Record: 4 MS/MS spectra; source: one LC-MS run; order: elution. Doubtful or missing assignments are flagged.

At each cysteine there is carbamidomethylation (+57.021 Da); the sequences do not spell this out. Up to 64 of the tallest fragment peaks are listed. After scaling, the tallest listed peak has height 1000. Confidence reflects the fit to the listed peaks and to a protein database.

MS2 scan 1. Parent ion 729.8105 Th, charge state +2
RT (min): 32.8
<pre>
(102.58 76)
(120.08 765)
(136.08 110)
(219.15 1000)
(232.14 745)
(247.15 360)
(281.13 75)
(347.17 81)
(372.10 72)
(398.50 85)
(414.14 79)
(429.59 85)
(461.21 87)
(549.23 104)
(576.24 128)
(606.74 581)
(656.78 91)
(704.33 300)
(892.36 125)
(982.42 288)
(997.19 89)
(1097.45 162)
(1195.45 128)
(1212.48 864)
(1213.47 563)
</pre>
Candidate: FVN(deam)DYDKDNDGR
Certainty: very high, 99%
Labelled peaks: 232.14 [y2+] | 347.17 [y3+] | 461.21 [y4+] | 576.24 [y5+] | 704.33 [y6+] | 982.42 [y8+] | 1097.45 [y9+] | 549.23 [y9++] | 1212.48 [y10+] | 606.74 [y10++] | 247.15 [b2+] | 1195.45 [y10-NH3+] | 219.15 [a2+] | 120.08 [imm(F)] | 136.08 [imm(Y)]

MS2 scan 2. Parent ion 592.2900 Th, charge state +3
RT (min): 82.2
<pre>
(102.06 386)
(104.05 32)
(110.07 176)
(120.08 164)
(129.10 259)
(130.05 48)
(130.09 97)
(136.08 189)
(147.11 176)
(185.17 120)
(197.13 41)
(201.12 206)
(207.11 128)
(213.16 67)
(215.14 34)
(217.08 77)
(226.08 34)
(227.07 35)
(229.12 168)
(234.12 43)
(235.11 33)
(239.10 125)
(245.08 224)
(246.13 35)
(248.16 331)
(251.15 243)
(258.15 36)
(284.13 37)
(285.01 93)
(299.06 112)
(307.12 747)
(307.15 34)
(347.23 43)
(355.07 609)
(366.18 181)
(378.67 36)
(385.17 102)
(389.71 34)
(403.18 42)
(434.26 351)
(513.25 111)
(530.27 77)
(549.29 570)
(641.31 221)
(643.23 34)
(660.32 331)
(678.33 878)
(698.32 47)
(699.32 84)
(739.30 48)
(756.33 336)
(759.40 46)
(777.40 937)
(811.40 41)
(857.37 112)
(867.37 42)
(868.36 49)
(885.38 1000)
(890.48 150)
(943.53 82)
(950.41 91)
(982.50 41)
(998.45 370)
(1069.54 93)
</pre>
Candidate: LHDFQDEIVEN(deam)SVTK
Certainty: very high, 99%
Labelled peaks: 147.11 [y1+] | 248.16 [y2+] | 347.23 [y3+] | 434.26 [y4+] | 549.29 [y5+] | 678.33 [y6+] | 777.40 [y7+] | 890.48 [y8+] | 251.15 [b2+] | 366.18 [b3+] | 513.25 [b4+] | 641.31 [b5+] | 756.33 [b6+] | 378.67 [b6++] | 885.38 [b7+] | 998.45 [b8+] | 129.10 [y1-H2O+] | 130.09 [y1-NH3+] | 660.32 [y6-H2O+] | 739.30 [b6-NH3+] | 867.37 [b7-H2O+] | 868.36 [b7-NH3+] | 185.17 [int IV-CO] | 201.12 [int VT] | 213.16 [int IV] | 217.08 [int DE-CO] | 227.07 [int DE-H2O] | 229.12 [int VE] | 245.08 [int DE] | 403.18 [int N(deam)SVT] | 102.06 [imm(E)] | 110.07 [imm(H)] | 120.08 [imm(F)]

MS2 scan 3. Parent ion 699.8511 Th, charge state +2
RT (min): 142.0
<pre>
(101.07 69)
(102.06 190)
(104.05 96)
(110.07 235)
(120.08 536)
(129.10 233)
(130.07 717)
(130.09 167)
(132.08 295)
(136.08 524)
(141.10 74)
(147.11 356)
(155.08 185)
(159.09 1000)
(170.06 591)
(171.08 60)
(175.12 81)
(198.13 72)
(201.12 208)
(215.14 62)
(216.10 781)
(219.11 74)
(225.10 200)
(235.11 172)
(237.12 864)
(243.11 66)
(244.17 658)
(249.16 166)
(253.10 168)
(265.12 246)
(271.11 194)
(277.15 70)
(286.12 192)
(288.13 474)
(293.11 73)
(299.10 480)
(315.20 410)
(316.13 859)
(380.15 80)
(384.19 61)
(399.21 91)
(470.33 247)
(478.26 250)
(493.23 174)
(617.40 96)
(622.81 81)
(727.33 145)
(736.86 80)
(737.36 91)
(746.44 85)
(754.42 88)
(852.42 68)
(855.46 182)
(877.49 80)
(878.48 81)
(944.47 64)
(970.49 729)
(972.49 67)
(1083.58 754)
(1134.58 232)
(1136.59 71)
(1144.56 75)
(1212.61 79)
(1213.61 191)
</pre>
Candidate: WELN(deam)TYLYAPK
Certainty: very high, 99%
Labelled peaks: 147.11 [y1+] | 244.17 [y2+] | 315.20 [y3+] | 478.26 [y4+] | 754.42 [y6+] | 855.46 [y7+] | 970.49 [y8+] | 1083.58 [y9+] | 1212.61 [y10+] | 316.13 [b2+] | 129.10 [y1-H2O+] | 130.09 [y1-NH3+] | 288.13 [a2+] | 235.11 [int YA] | 237.12 [int TY-CO] | 249.16 [int YL-CO] | 265.12 [int TY] | 277.15 [int YL] | 380.15 [int N(deam)TY] | 493.23 [int LN(deam)TY] | 102.06 [imm(E)] | 136.08 [imm(Y)] | 159.09 [imm(W)]

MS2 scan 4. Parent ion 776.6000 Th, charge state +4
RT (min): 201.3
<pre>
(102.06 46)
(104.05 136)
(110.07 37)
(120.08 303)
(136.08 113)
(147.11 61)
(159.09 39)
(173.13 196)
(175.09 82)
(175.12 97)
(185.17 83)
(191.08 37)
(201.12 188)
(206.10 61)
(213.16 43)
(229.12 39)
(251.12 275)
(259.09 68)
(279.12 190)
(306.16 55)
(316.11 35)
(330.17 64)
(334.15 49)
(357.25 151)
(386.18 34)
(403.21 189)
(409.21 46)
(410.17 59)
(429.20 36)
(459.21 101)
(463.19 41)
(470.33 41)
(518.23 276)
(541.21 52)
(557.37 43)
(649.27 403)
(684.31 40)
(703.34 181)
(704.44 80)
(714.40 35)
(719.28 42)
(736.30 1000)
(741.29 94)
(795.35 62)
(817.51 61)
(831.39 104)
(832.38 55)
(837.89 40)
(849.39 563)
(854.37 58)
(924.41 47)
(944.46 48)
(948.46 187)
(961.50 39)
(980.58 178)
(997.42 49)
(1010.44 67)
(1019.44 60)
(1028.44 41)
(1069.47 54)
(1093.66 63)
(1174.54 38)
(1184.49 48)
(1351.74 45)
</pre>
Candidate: MFFDAELSQMQ(deam)THVSDTSVVLSMDNNR
Certainty: low, 60%
Also possible: MFFDAELSQMQTHVSDTSVVLSMDNNR via the M+1 peak [very low, 25%]; MFFDAELSQ(deam)MQTHVSDTSVVLSMDNNR [very low, 10%]
Labelled peaks, assuming the first: 175.12 [y1+] | 403.21 [y3+] | 518.23 [y4+] | 649.27 [y5+] | 736.30 [y6+] | 849.39 [y7+] | 948.46 [y8+] | 831.39 [y22+++] | 279.12 [b2+] | 541.21 [b4+] | 741.29 [b6+] | 854.37 [b7+] | 1069.47 [b9+] | 386.18 [y3-NH3+] | 719.28 [y6-NH3+] | 251.12 [a2+] | 173.13 [int LS-CO] | 185.17 [int VL-CO] | 201.12 [int LS] | 213.16 [int VL] | 316.11 [int DAE] | 330.17 [int ELS] | 410.17 [int FFD] | 429.20 [int DAEL] | 102.06 [imm(E)] | 104.05 [imm(M)] | 110.07 [imm(H)] | 120.08 [imm(F)]

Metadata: In terms of species, the sample is from Homo sapiens. Sample conditions: material: cell line. Proteolytic enzyme: trypsin. The fragments were produced by HCD.